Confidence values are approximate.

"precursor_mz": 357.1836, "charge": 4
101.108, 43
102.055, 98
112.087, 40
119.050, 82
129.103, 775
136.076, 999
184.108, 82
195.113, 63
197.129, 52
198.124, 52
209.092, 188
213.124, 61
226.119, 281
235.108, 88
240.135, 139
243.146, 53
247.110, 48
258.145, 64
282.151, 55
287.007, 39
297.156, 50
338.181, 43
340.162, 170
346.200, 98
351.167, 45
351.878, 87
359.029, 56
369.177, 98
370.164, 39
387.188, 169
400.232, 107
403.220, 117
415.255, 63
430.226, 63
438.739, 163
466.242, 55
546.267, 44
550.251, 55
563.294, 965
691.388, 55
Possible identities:
1. KEEYANKPQRY: 99%
Elemental formula: C63H96N18O20
Error: +0.3 ppm
Matched intensity: 66%
Neutral mass: 1424.705 Da
Interpreted peaks: 136.076 -> imm(Y), 563.294 -> y4, 226.119 -> int. PQ, 387.188 -> b3, 438.739 -> y7++, 240.135 -> b2-H2O, 403.220 -> y6++, 346.200 -> y5++, 102.055 -> imm(E), 369.177 -> b3-H2O, 235.108 -> int. YA, 258.145 -> b2, 430.226 -> y7-NH3++, 466.242 -> y3, 282.151 -> y4++, 550.251 -> b4, 691.388 -> y5, 243.146 -> int. NK, 198.124 -> int. PQ-CO, 546.267 -> y4-NH3, 338.181 -> y2, 101.108 -> a1, 112.087 -> imm(R-NH3), 370.164 -> b3-NH3

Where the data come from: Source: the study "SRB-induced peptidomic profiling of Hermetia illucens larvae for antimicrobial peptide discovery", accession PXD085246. The sample is from Hermetia illucens. The study looks for antimicrobial peptides that black soldier fly larvae make when challenged with the sulfate-reducing bacterium Desulfovibrio vulgaris. Fifth-instar larvae injected with D. vulgaris were compared with untreated control larvae by peptidomics, and upregulated peptides were screened as antimicrobial candidates. Sample details: material: whole larvae; time: fifth-instar larvae, 24 h after challenge; treatment: untreated control; extract: 8 M urea lysate, ultrafiltration filtrate (peptides). Enzyme field: none; sample not digested. Measured on Q Exactive HF-X (HCD).